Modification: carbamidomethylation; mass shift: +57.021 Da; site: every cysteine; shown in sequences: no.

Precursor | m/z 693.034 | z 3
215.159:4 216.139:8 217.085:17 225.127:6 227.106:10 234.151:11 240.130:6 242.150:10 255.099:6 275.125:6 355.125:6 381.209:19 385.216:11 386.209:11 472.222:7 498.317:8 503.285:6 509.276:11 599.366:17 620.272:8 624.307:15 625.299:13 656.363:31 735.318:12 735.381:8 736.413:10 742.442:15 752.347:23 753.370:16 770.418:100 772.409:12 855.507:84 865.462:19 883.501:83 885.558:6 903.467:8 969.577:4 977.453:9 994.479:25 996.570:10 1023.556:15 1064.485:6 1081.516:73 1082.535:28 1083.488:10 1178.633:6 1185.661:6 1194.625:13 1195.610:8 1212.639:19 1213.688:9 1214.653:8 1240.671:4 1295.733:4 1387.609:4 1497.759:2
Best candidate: RIDLTGNLISEIQDGAFSK, probability 0.99
PTMs: none | Theoretical neutral mass: 2076.0851 Da | Intensity explained: 55% | Backbone bonds with an ion: 11 of 18 | Stretches of unproven order: R1-D3, L4-G6, G15-A16, F17-K19
Assignments: 242.150 (IQ internal), 381.209 (y(3)), 385.216 (b(3)), 509.276 (y(5)), 624.307 (y(6)), 656.363 (b(6)), 735.318 (y(7)-NH3), 752.347 (y(7)), 753.370 (b(7)-NH3), 770.418 (b(7)), 883.501 (b(8)), 977.453 (y(9)-NH3), 994.479 (y(9)), 996.570 (b(9)), 1064.485 (y(10)-NH3), 1081.516 (y(10)), 1194.625 (b(11)-H2O), 1195.610 (b(11)-NH3), 1212.639 (b(11))

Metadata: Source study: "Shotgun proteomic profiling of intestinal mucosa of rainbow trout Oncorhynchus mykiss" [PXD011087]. Taxon: Oncorhynchus mykiss. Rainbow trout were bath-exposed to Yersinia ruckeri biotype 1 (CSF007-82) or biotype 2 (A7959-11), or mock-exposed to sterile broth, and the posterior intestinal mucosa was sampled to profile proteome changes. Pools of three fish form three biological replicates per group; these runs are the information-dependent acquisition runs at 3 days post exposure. Conditions of this sample: material: posterior intestinal mucosa; treatment: mock exposure (sterile tryptic soya broth); time: 3 days post exposure; extract: FASP tryptic digest. Protein cleavage by trypsin. Acquired on TripleTOF 5600.